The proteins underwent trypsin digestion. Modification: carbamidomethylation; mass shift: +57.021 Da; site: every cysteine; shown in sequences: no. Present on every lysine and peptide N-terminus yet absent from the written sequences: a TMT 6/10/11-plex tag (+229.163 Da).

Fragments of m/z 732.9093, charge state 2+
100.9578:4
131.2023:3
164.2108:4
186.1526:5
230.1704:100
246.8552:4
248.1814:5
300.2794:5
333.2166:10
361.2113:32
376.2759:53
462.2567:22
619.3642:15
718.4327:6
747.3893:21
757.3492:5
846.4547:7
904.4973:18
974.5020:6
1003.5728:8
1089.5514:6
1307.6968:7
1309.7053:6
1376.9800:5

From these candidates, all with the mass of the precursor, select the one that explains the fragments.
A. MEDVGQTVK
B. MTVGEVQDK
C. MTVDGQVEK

Choose B, MTVGEVQDK.

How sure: 0.99
Identified fragments: [(230.1704, "intact tag"), (376.2759, "y1"), (361.2113, "b1"), (462.2567, "b2"), (747.3893, "b5"), (904.4973, "y6"), (619.3642, "y3"), (333.2166, "a1"), (1003.5728, "y7"), (846.4547, "b6"), (718.4327, "y4"), (1089.5514, "b8"), (974.5020, "b7")]